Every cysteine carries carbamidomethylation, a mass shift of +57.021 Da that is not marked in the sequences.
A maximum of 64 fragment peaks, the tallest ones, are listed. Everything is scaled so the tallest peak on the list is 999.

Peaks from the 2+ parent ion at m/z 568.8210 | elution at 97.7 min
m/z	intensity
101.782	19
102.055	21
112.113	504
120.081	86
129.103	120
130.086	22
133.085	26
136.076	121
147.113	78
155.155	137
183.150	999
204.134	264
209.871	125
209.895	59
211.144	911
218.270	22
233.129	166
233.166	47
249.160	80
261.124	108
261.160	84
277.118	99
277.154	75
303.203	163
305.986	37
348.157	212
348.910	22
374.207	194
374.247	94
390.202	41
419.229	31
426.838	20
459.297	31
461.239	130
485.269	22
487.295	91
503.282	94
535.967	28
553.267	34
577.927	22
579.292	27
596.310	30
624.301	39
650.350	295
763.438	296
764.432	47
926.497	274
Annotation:
a2: 183.150
b2: 211.144
a1: 112.113
y7: 763.438
y6: 650.350
y8: 926.497
y2: 204.134
internal FEA: 348.157
b3: 374.207
y3: 303.203
internal LFEA: 461.239
Imm-Y: 136.076
y1-H2O: 129.103
internal FE: 277.118
y4: 374.247
y5: 503.282
b4: 487.295
Imm-F: 120.081
internal LF: 261.160
internal YL-CO: 249.160
y1: 147.113
internal YL: 277.154
internal LF-CO: 233.166
internal LFE: 390.202
internal YLFE: 553.267
a4: 459.297
y5-H2O: 485.269
y1-NH3: 130.086
Imm-E: 102.055
Leading candidate: (+26)-IAYLFEAVGK
Match confidence: probable, 85%
Theoretical neutral mass: 1135.6277 Da
Intensity explained: 85%
Bonds covered: 8 of 9
Source protein: Rubrerythrin (rbr, Q18A24)
Observed mass: 1135.627 Da

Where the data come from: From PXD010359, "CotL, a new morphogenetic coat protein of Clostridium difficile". The specimen is from Clostridioides difficile 630. Recorded for this sample: strain: 630; material: spores; extract: total spore proteins, urea 8 M. The protease here was trypsin. The mass spectrometer used was Q Exactive HF, with HCD as the fragmentation method.